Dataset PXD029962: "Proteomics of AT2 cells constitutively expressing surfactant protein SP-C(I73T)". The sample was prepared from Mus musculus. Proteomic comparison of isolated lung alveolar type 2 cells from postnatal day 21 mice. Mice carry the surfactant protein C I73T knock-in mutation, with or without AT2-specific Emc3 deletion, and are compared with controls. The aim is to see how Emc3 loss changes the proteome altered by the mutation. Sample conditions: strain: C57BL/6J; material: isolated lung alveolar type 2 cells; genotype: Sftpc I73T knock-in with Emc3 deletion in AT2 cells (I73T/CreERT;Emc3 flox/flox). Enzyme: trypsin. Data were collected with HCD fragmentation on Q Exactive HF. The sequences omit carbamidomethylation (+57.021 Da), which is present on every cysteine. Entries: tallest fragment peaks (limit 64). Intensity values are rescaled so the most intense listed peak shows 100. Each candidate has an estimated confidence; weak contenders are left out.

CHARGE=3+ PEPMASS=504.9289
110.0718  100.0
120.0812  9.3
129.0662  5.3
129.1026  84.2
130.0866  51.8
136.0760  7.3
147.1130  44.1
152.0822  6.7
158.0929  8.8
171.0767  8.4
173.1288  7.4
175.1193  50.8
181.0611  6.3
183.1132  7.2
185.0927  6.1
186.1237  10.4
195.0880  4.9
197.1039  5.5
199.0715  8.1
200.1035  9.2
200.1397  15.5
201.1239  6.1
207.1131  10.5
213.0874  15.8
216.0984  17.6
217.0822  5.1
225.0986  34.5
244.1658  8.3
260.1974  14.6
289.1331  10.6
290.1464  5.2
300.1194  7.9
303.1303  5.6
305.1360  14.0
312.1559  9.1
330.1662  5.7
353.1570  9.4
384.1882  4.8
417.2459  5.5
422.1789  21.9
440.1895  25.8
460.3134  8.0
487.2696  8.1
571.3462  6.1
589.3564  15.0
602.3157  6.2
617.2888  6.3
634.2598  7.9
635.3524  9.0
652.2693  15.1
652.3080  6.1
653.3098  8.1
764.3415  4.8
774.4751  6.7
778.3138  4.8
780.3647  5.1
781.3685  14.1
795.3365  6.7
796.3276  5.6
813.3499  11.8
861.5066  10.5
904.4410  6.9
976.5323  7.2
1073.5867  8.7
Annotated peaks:
- y1 +K, 147.11
- y2 +L, 260.20
- y4 +SL, 460.31
- y5 +E, 589.36
- y7 +GK, 774.48
- y8 +S, 861.51
- y9 +D, 976.53
- y10 +P, 1073.59
- b2 +HS, 225.10
- b3 +Q, 353.16
- b4 +S, 440.19
- b6 +PD, 652.27
- b8 +SG, 796.33
- y1-H2O, 129.10
- y1-NH3, 130.09
- y5-H2O, 571.35
- b4-H2O, 422.18
- b6-H2O, 634.26
- b8-H2O, 778.31
- a2, 197.10
- internal SL-CO, 173.13
- internal SL-H2O, 183.11
- internal SP, 185.09
- internal GK, 186.12
- internal ES-H2O, 199.07
- internal SL, 201.12
- internal PD, 213.09
- internal SQ, 216.10
- internal ES, 217.08
- internal SPD, 300.12
- internal SQS, 303.13
- internal ESL-H2O, 312.16
- internal ESL, 330.17
- immonium H, 110.07
Likeliest peptide: HSQSPDSGKESLLK, 99%
Modifications: none
Elemental formula: C63H105N19O24
Theoretical neutral mass: 1511.7580 Da
Bond coverage: 11 of 13
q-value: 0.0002
From protein: Cingulin (Cgn, P59242)
Residues: 442-455